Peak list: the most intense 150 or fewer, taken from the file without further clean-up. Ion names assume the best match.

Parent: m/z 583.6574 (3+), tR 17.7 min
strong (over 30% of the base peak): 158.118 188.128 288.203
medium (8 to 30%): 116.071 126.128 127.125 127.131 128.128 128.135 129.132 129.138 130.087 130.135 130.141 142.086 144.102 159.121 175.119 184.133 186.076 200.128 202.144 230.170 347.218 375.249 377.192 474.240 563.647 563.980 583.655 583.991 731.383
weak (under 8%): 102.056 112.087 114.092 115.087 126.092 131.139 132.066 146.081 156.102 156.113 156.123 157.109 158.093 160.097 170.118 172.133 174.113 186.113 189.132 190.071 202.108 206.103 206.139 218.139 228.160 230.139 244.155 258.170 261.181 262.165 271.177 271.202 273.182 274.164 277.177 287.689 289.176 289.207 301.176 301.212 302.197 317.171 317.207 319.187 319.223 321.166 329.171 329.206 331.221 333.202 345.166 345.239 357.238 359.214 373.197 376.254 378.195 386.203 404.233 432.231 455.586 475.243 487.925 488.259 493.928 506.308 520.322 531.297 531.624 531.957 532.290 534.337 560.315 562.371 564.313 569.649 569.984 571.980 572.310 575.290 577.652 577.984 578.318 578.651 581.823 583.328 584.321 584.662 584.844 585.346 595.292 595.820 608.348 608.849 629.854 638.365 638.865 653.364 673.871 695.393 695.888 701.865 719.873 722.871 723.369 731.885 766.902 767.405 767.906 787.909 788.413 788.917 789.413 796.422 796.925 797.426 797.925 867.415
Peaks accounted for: y1+ 175.119; y2+ 288.203; y8++ 638.365; b1+ 359.214; b2+ 474.240; b3+ 575.290; b5++ 531.297; b6++ 595.820; b7++ 673.871; b8++ 731.383; y1-H2O+ 157.109; y1-NH3+ 158.093; y2-NH3+ 271.177; y3-NH3+ 386.203; y8-NH3++ 629.854; b8-NH3++ 722.871; a1+ 331.221; p-H2O+++ 577.652; p-NH3+++ 577.984; p+++ 583.655; Imm-E 102.056; Imm-R-NH3 112.087; intact tag 230.170; reporter ion 126.128; reporter ion 127.125; reporter ion 127.131; reporter ion 128.128; reporter ion 128.135; reporter ion 129.132; reporter ion 129.138; reporter ion 130.135; reporter ion 130.141; reporter ion 131.139; y2+ M+1 289.207; b2+ M+1 475.243; p-NH3+++ M+1 578.318; p-NH3+++ M+2 578.651; p+++ M+1 583.991; p+++ M+2 584.321; y8++ M+1 638.865; b8-NH3++ M+1 723.369; b8++ M+1 731.885
Sequence: [TMT6plex]-EDTEK[TMT6plex]ERDLR 99%
Molecular formula: C67[13C]8H127N19[15N]2O26; Explained intensity: 35%; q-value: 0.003; Observed mass: 1747.950 Da

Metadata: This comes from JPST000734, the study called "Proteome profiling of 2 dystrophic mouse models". Derived from Mus musculus. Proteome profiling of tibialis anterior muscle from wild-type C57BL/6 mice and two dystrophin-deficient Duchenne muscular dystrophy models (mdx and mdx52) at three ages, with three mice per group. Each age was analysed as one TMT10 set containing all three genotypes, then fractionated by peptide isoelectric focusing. The protein sample was treated with trypsin for digestion. Measured on Q Exactive (HCD).